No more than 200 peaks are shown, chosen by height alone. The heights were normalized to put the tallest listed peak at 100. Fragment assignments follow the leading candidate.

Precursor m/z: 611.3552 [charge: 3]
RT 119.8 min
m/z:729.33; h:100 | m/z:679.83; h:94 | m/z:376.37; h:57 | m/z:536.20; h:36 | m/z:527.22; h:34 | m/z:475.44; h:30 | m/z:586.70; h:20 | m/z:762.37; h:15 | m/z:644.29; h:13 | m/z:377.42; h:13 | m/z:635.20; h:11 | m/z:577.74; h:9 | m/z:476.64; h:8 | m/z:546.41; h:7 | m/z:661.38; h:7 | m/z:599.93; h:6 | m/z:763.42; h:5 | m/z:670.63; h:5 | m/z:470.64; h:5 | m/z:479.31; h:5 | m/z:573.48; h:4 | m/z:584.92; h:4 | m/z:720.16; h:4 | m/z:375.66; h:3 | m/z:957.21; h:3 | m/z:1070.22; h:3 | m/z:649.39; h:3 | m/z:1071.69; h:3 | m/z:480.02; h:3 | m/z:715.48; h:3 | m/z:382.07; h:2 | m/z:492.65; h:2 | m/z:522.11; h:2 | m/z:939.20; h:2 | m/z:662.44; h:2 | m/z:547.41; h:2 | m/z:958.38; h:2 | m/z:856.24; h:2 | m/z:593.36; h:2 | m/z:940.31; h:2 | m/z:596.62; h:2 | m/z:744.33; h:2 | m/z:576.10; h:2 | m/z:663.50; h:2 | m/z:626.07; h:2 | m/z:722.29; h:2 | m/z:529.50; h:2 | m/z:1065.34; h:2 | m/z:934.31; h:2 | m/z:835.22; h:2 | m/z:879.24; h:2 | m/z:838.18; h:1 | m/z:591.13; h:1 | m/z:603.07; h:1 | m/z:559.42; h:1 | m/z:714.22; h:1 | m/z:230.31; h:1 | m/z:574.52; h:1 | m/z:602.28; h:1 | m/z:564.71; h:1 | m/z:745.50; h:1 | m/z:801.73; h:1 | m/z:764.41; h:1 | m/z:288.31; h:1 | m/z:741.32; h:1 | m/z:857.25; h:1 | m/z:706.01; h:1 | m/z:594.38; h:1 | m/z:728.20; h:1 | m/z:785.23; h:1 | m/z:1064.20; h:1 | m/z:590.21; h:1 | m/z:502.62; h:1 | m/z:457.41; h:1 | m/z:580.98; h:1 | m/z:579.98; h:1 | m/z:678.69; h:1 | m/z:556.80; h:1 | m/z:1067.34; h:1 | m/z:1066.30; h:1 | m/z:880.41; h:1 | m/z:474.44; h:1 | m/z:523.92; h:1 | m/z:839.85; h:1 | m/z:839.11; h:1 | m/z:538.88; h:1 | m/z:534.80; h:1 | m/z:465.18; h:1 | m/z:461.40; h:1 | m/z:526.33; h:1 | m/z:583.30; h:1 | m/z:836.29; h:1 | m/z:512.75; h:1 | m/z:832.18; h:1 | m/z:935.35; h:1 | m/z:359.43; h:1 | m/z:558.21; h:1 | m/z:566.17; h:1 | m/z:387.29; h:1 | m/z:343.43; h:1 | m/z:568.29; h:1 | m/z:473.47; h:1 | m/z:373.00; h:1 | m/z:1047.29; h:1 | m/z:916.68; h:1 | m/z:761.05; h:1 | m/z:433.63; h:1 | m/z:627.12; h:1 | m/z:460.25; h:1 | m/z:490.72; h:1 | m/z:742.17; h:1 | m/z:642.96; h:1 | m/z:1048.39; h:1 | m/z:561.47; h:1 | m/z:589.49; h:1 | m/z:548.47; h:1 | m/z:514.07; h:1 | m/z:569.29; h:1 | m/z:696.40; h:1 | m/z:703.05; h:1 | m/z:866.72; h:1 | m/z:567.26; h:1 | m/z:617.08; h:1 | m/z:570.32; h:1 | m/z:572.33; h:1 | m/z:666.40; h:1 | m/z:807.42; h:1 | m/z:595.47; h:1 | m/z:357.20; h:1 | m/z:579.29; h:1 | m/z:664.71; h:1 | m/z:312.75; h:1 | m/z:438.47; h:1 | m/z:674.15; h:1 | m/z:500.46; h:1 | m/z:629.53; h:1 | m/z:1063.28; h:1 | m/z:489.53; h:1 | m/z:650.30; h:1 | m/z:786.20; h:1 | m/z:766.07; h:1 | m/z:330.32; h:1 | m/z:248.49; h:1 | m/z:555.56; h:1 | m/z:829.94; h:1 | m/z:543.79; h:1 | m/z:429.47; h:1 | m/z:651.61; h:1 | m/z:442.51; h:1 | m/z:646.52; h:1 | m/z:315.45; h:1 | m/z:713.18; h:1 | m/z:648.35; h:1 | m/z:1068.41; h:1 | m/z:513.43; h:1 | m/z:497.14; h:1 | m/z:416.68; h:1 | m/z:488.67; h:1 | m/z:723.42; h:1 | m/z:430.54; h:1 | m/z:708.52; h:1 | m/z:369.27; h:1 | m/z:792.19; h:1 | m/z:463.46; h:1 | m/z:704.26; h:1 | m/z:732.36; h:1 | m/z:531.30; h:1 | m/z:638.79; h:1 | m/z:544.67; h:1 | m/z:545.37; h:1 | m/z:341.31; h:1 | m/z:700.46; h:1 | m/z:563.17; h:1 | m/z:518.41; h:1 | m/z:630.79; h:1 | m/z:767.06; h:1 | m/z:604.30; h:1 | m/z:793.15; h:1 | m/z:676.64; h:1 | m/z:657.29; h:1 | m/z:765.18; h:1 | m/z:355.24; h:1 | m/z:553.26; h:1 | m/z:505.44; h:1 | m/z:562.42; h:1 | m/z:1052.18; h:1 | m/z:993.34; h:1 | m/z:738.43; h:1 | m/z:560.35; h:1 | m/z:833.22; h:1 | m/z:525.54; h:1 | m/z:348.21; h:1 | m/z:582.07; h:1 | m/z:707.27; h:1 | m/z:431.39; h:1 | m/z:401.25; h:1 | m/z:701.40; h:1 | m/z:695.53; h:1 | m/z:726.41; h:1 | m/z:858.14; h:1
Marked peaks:
376.37 y1
377.42 y1 iso1
475.44 y2
479.31 b7++
527.22 b8-H2O++
536.20 b8++
573.48 b3
574.52 b3 iso1
586.70 b9++
635.20 b10-H2O++
644.29 b10++ or y4-NH3
661.38 y4
662.44 y4 iso1
679.83 b11++
729.33 b12++
762.37 y5
763.42 y5 iso1
Ranked matches: {"(tmt)-LTEPADTITDAVK(tmt)": 0.99}
Formula: C75[13C]8H140N16[15N]2O27 | Theoretical neutral mass: 1831.0344 Da | Mass error: +5.1 ppm | Explained intensity: 68% | Cleavages seen: 6 of 12 | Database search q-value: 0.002 | Protein match: Kallikrein-1 (KLK1, P06870) | Protein's organism: Homo sapiens | Stretches of unproven order: L1-E3, P4-T7, D10-A11

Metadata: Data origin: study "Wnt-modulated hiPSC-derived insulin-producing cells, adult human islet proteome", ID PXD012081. The sample comes from Homo sapiens. Conditions of this sample: run type: fraction series; material: hiPSC-derived pancreatic endocrine cells and adult pancreatic islets (mixed in TMT pool); extract: basic pH reversed-phase peptide fraction. Proteolytic enzyme: trypsin. MS/MS on Orbitrap Fusion, fragmentation by CID. Fragments were measured at unit resolution, so match them within 0.5 m/z.